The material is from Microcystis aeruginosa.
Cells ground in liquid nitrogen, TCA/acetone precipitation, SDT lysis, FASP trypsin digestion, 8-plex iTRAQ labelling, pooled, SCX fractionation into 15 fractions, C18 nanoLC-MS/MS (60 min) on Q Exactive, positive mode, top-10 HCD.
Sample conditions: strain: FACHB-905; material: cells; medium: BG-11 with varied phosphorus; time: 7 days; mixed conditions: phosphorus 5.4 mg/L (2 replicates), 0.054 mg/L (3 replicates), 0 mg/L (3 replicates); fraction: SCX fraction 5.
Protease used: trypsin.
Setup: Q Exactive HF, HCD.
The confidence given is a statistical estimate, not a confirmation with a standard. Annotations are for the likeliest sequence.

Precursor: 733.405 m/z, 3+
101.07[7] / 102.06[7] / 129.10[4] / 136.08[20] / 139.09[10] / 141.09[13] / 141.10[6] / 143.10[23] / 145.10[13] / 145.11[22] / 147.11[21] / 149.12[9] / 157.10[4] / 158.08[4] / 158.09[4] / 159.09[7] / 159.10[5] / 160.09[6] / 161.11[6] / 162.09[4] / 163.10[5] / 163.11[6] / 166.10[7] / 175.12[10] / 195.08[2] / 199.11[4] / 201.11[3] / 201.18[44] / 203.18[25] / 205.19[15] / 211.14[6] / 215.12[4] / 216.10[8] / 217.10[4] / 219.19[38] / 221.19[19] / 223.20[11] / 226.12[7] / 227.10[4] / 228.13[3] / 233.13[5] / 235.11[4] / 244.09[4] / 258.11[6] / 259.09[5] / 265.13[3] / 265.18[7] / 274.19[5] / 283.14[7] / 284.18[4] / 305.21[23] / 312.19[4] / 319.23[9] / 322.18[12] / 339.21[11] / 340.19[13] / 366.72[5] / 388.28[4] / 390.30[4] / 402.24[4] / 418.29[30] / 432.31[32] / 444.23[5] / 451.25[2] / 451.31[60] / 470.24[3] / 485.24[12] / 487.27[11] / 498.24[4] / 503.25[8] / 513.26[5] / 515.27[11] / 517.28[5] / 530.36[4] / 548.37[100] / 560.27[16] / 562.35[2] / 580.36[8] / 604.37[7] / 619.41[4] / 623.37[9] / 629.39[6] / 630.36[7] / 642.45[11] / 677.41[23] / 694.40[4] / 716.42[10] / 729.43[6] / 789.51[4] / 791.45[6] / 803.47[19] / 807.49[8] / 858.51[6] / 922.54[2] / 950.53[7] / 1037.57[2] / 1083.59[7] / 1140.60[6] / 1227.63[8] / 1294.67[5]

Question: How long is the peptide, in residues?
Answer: The peptide has 13 residues.

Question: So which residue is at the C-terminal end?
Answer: Lysine [K].

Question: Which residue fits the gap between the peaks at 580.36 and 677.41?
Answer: The peaks are 97.05 apart, matching proline (P) with residue mass 97.05.

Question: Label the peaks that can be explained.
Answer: 101.07: Q immonium, 102.06: E immonium, 159.09: W immonium, 305.21: intact tag, 339.21: y3^2+, 390.30: a1, 418.29: b1, 451.31: y1, 562.35: y2-18, 580.36: y2, 604.37: b2, 677.41: y3, 791.45: y4, 803.47: b4, 922.54: a5, 950.53: b5, 1037.57: b6, 1294.67: b8

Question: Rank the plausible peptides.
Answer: (itraq8)-LWQAFSQELNPEK(itraq8)
Chance of being right: 99%

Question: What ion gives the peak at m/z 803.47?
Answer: That's b4 at m/z 803.47, in other words the first 4 residues (LWQA), charge 1+.

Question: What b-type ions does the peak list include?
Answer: b1, b2, b4, b5, b6 and b8.

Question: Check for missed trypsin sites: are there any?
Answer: Count: 0.

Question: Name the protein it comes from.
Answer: Extracellular solute-binding protein (MAE_25130, B0JHI3), residues 509 to 521.